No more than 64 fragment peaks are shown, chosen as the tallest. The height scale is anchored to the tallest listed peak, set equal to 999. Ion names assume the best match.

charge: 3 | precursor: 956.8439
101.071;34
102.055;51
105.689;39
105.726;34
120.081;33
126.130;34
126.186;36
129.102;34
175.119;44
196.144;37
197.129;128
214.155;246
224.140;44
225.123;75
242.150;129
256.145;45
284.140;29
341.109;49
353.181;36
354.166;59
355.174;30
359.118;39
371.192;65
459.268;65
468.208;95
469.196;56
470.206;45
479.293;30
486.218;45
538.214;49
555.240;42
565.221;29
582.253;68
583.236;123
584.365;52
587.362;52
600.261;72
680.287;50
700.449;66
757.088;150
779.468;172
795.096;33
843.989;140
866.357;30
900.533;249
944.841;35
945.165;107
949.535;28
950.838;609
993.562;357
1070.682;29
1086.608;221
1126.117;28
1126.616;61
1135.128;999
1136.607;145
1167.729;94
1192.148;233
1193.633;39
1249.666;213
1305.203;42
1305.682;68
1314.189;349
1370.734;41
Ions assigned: {"101.071": "a1", "102.055": "imm. E", "120.081": "imm. F", "175.119": "y1", "214.155": "a2", "224.140": "b2-H2O", "225.123": "b2-NH3", "242.150": "b2", "256.145": "internal PW-CO", "284.140": "internal PW", "341.109": "internal EDN-H2O", "353.181": "b3-H2O", "354.166": "b3-NH3", "355.174": "internal PWA", "359.118": "internal EDN", "371.192": "b3", "459.268": "y4", "468.208": "b4-H2O", "469.196": "b4-NH3", "470.206": "internal PWAD", "479.293": "y9²⁺", "486.218": "b4", "582.253": "b5-H2O", "583.236": "b5-NH3", "584.365": "y11²⁺", "587.362": "y5", "600.261": "b5", "680.287": "b6-NH3", "700.449": "y6", "779.468": "y14²⁺", "843.989": "y15²⁺", "866.357": "b7-NH3", "900.533": "y16²⁺", "949.535": "y17-NH3²⁺", "950.838": "precursor-H2O³⁺", "993.562": "y18²⁺", "1070.682": "y10", "1086.608": "y19²⁺", "1126.117": "y20-H2O²⁺", "1126.616": "y20-NH3²⁺", "1135.128": "y20²⁺", "1167.729": "y11", "1192.148": "y21²⁺", "1249.666": "y22²⁺", "1305.682": "y23-NH3²⁺", "1314.189": "y23²⁺", "1370.734": "y24²⁺"}
Assignment: QLEDNPWADIESRFPIGTVIKGQVR (confidence 99%)
PTMs: none | Theoretical neutral mass: 2867.4930 Da | Backbone bonds with an ion: 17 of 24 | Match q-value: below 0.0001 | Order taken from the database: A8-D9, S12-F14, G17-V19, G22-V24

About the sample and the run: The sample was obtained from Akkermansia muciniphila ATCC BAA-835. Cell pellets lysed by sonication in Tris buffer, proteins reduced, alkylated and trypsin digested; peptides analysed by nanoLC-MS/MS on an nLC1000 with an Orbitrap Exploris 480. Sample conditions: strain: MucT (ATCC BAA-835); material: cells; medium: basal medium; treatment: vehicle control; time: 21 h. Enzyme: trypsin. The instrument in this experiment was Orbitrap Exploris 480; ions were fragmented by HCD.